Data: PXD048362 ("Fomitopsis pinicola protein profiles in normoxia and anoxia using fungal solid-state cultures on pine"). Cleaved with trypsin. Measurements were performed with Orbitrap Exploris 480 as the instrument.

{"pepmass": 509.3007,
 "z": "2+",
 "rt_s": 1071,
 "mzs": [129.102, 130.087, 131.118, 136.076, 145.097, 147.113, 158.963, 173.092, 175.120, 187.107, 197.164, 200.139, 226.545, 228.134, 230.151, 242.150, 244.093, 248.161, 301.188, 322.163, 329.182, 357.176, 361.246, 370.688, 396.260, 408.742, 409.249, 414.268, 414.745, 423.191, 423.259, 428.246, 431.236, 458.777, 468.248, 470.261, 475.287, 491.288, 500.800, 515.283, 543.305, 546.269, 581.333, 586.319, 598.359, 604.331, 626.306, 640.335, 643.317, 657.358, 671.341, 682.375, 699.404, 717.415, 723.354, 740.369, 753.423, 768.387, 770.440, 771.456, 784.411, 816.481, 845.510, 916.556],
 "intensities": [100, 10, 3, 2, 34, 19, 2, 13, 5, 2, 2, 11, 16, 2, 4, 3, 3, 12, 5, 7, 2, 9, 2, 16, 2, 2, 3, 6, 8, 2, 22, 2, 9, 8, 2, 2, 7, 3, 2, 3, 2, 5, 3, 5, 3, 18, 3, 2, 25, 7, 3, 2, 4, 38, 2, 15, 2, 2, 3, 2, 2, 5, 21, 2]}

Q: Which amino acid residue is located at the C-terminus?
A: Residue: lysine (K).

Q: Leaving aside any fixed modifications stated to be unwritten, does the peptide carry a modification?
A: No reportable modification.

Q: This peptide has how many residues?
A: 9 residues in total.

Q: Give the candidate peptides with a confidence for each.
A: AKTIEQVTK, 0.99

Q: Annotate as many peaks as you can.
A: 129.10 is y1-H2O, 130.09 is y1-NH3, 147.11 is y1, 200.14 is b2, 230.15 is y2-H2O, 248.16 is y2, 301.19 is b3, 329.18 is internal-QVT, 357.18 is internal-EQV, 396.26 is b4-H2O, 414.27 is b4, 470.26 is internal-IEQV, 475.29 is y4, 586.32 is y5-H2O, 604.33 is y5, 699.40 is y6-H2O, 717.42 is y6, 753.42 is b7-NH3, 770.44 is b7

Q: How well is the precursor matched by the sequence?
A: Referenced to the computed m/z of 509.3006, the error is +0.2 ppm.

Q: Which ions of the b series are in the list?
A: b2, b3, b4 and b7.

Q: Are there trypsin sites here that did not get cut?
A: The sequence shows 1: after K2.

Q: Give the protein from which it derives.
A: GTP-binding protein 1 (DAEQUDRAFT_688336, A0A165RMY3, Daedalea quercina), residues 358 to 366 (other genes whose proteins hold it: 1).